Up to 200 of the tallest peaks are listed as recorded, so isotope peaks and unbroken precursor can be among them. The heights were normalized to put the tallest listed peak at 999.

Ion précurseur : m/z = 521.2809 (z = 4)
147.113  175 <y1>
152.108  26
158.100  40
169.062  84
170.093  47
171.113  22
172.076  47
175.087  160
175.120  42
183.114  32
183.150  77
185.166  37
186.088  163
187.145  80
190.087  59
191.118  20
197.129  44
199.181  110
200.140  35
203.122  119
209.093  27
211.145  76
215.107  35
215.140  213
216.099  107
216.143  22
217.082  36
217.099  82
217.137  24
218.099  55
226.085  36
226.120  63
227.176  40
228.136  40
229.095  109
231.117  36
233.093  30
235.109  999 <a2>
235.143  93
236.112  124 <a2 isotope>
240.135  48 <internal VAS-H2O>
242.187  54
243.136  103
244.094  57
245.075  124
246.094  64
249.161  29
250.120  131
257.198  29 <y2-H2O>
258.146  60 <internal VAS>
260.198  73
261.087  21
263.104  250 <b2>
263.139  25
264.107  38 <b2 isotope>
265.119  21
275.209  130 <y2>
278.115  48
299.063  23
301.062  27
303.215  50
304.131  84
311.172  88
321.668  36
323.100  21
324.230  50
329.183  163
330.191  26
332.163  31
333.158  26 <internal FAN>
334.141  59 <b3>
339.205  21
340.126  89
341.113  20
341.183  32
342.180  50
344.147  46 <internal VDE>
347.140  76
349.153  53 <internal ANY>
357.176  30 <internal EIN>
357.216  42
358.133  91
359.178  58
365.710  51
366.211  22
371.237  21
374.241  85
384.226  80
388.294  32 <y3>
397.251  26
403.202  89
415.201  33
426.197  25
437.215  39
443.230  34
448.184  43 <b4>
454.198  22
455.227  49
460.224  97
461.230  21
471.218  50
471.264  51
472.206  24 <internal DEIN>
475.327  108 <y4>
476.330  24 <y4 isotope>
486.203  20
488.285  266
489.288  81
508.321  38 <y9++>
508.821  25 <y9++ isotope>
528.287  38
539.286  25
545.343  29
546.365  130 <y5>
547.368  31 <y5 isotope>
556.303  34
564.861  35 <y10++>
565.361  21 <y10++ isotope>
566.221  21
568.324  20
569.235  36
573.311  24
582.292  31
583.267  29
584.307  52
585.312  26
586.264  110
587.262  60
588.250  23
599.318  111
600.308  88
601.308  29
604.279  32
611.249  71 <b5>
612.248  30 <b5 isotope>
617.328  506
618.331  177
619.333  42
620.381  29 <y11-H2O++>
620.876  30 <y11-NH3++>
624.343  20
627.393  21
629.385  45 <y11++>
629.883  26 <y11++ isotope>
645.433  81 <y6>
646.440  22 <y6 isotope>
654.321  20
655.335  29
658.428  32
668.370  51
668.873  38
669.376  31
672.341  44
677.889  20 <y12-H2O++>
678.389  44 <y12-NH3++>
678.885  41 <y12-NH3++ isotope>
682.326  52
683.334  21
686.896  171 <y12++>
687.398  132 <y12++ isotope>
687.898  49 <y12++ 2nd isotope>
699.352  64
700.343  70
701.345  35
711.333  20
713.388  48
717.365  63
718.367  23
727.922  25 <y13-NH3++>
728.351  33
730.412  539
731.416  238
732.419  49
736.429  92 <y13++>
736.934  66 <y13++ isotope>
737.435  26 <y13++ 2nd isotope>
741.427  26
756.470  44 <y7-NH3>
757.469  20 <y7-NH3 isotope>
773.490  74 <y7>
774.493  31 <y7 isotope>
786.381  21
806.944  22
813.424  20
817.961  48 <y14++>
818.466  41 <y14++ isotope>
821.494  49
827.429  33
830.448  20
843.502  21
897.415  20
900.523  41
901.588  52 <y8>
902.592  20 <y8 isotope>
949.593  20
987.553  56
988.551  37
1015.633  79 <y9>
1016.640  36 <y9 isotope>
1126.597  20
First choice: DFANYVDEINKQVASLKK - 0.99
Modified residues: none | Chemical formula: C93H148N24O30 | Error: +7.3 ppm | Order taken from the database: D1-F2
Further peaks fit a co-eluting peptide: LTNMLSGILENNLK (3+, m/z 520.62): 215.140 [b2]; 260.198 [y2]; 329.183 [b3]; 374.241 [y3]; 460.224 [b4]; 488.285 [y4]; 573.311 [b5]; 617.328 [y5]; 717.365 [b7]; 730.412 [y6]; 830.448 [b8]; 843.502 [y7]; 900.523 [y8]; 987.553 [y9]

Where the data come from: The study's record names Candidatus Kuenenia stuttgartensis and Candidatus Brocadia sapporoensis. Sample conditions: material: enrichment culture biomass. The enzyme used for digestion was trypsin. Instrument = Q Exactive; fragmentation = HCD.